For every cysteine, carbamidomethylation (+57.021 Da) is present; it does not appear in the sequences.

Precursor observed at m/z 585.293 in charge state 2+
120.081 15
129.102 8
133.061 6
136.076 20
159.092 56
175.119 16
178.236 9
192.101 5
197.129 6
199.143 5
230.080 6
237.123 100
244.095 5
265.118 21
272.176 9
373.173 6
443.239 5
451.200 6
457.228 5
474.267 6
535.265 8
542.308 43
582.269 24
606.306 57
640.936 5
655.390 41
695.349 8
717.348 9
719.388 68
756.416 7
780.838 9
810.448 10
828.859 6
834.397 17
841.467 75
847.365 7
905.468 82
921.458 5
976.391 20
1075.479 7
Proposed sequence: TYWLANM[+15.9949]VR - 0.99
Chemical formula: C53H80N14O14S
Calculated monoisotopic mass: 1168.5699 Da
Share of listed intensity explained: 72%
Bonds covered: 5 of 8
Interpreted peaks: y1 (175.119) | y4 (535.265) | y5 (606.306) | y6 (719.388) | y7 (905.468) | b2 (265.118) | b3 (451.200) | y5-CH4SO (542.308) | y6-CH4SO (655.390) | y7-CH4SO (841.467) | a2 (237.123) | immonium Y (136.076) | immonium W (159.092)

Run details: Species listed for the study: Spodoptera frugiperda and Trichoplusia ni. Proteolytic enzyme: trypsin. Processing: isotope clusters collapsed and converted to charge 1; other peaks left as measured.